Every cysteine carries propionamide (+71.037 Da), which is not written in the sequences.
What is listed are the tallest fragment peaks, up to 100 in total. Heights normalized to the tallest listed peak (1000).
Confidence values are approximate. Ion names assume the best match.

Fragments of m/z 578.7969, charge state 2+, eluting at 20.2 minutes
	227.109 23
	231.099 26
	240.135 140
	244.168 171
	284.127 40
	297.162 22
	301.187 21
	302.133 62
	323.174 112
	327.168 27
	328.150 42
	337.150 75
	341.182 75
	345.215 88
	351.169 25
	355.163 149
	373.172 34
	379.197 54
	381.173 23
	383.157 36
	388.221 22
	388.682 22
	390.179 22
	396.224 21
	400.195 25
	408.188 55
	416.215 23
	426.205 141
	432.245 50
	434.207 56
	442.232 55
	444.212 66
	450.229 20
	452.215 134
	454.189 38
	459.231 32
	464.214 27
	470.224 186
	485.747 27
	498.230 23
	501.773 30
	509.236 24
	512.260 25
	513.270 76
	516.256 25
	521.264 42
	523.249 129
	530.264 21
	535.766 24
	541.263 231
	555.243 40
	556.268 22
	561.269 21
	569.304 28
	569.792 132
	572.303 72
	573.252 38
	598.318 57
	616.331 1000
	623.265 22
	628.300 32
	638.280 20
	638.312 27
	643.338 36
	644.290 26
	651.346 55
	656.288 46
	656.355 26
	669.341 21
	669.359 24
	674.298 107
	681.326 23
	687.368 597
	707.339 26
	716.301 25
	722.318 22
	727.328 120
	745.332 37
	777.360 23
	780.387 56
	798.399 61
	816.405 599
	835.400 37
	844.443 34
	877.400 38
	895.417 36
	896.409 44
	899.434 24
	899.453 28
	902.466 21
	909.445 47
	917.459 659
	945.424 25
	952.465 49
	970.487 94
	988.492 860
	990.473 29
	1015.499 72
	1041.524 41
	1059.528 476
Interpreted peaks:
  244.168 y2+ +PK
  345.215 y3+ +T
  432.245 y4+ +S
  616.331 y6+ +PS
  687.368 y7+ +A
  816.405 y8+ +E
  917.459 y9+ +T
  459.231 y9++
  988.492 y10+ +A
  1059.528 y11+ +A
  530.264 y11++
  240.135 b3+ +PAA
  341.182 b4+ +T
  470.224 b5+ +E
  541.263 b6+ +A
  638.312 b7+ +P
  598.318 y6-H2O+
  669.359 y7-H2O+
  798.399 y8-H2O+
  400.195 y8-NH3++
  899.453 y9-H2O+
  450.229 y9-H2O++
  970.487 y10-H2O+
  485.747 y10-H2O++
  1041.524 y11-H2O+
  521.264 y11-H2O++
  323.174 b4-H2O+
  452.215 b5-H2O+
  523.249 b6-H2O+
  707.339 b8-H2O+
  895.417 b10-H2O+
  442.232 a5+
  513.270 a6+
  569.792 prec-H2O++
  231.099 internal TE
  284.127 internal ATE-H2O
  302.133 internal ATE
  373.172 internal AATE
Interpretation: PAATEAPSSTPK
Match confidence: firm, 99%
Mods: none
Molecular formula: C49H81N13O19
Monoisotopic mass: 1155.5772 Da
Precursor error: +1.8 ppm
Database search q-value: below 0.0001
Protein: Brain acid soluble protein 1 (BASP1, P80723)
Organism: Homo sapiens
Observed mass: 1155.579 Da

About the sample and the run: Source organism: Homo sapiens. Enzyme used for proteolysis: trypsin. Instrument of acquisition: timsTOF Pro.